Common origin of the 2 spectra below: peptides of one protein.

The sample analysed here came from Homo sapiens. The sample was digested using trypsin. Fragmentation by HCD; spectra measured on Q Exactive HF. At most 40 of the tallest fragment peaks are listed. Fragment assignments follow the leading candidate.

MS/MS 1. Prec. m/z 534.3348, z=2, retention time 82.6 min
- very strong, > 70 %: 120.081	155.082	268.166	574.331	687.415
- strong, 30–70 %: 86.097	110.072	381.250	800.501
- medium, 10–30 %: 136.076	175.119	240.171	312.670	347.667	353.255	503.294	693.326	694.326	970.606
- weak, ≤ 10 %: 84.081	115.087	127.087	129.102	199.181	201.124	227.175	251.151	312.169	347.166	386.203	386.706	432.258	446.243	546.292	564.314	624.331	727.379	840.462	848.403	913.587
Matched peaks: 175.119 y1+ | 432.258 y4+ | 503.294 y5+ | 574.331 y6+ | 687.415 y7+ | 800.501 y8+ | 913.587 y9+ | 970.606 y10+ | 155.082 b2+ | 268.166 b3+ | 381.250 b4+ | 127.087 a2+ | 240.171 a3+ | 353.255 a4+ | 199.181 internal II-CO | 227.175 internal II | 86.097 immonium L/I
Top candidate: PGIIIAASAVR (prob. 0.99)

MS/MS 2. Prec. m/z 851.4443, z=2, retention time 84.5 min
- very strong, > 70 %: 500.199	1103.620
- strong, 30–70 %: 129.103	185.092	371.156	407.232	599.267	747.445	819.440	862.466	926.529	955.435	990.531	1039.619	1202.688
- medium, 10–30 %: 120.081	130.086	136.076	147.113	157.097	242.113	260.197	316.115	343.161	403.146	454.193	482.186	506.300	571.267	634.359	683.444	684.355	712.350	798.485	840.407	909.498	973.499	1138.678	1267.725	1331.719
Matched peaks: 147.113 y1+ | 260.197 y2+ | 407.232 y3+ | 506.300 y4+ | 634.359 y5+ | 747.445 y6+ | 862.466 y7+ | 990.531 y8+ | 1103.620 y9+ | 1202.688 y10+ | 1331.719 y11+ | 185.092 b2+ | 242.113 b3+ | 371.156 b4+ | 500.199 b5+ | 599.267 b6+ | 712.350 b7+ | 840.407 b8+ | 955.435 b9+ | 129.103 y1-H2O+ | 130.086 y1-NH3+ | 683.444 y6-CH4SO+ | 926.529 y8-CH4SO+ | 973.499 y8-NH3+ | 1039.619 y9-CH4SO+ | 1138.678 y10-CH4SO+ | 1267.725 y11-CH4SO+ | 482.186 b5-H2O+ | 157.097 a2+ | 343.161 a4+ | 571.267 a6+ | 684.355 a7+ | 819.440 precursor-CH4SO++ | 316.115 internal GEE | 403.146 internal SGEE
Top candidate: PSGEEVLQDIQVM[+15.9949]LK (prob. 0.99)

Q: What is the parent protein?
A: DNA replication licensing factor MCM5 (MCM5, P33992).

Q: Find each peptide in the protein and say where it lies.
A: PSGEEVLQDIQVMLK (115-129), PGIIIAASAVR (152-162).

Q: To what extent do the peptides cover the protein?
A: The coverage comes to 26 of 734 residues, or 4%.